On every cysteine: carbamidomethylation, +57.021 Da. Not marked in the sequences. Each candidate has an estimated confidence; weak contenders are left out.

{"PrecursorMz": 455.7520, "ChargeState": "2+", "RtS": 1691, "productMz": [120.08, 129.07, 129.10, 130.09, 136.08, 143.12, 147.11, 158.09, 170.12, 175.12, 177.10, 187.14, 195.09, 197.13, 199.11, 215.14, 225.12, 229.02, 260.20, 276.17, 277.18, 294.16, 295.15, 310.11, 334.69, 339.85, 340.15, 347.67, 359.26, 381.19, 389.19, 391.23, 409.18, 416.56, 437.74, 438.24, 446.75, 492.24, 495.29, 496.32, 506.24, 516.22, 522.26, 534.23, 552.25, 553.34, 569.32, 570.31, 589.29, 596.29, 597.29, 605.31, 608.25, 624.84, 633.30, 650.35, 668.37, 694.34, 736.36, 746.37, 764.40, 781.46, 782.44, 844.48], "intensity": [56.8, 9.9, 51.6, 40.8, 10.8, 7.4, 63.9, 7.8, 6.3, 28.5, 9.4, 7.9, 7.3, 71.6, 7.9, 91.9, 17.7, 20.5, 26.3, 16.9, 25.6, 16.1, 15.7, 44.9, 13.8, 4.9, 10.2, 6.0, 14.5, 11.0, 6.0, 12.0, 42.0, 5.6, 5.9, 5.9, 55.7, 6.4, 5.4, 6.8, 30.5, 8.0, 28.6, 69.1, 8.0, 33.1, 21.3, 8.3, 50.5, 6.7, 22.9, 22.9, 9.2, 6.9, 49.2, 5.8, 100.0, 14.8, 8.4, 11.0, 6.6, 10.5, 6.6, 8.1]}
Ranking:
* ELDGHVLK [99%]
Modifications: none
Chemical formula: C40H67N11O13
Calculated monoisotopic mass: 909.4920 Da
Mass error: -2.8 ppm
Backbone bonds with an ion: 7 of 7
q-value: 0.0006
Order not shown by the fragments: none
Annotated peaks: y1-H2O at 129.10; y1-NH3 at 130.09; y1 at 147.11; int. GH at 195.09; a2 at 215.14; b2-H2O at 225.12; y2 at 260.20; y5++ at 277.18; int. GHV at 294.16; int. DGH at 310.11; y6++ at 334.69; b3-H2O at 340.15; y3 at 359.26; y7++ at 391.23; int. DGHV at 409.18; parent-H2O++ at 446.75; y4 at 496.32; b5-H2O at 534.23; b5 at 552.25; y5 at 553.34; b6-H2O at 633.30; y6 at 668.37; b7-H2O at 746.37; b7 at 764.40; y7 at 781.46

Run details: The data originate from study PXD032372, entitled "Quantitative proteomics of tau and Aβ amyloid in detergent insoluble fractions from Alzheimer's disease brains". The sample was sourced from Homo sapiens. The sample: material: frontal cortex; clinical group: Alzheimer's disease. enzyme=trypsin. MS/MS on Orbitrap Eclipse, fragmentation by HCD.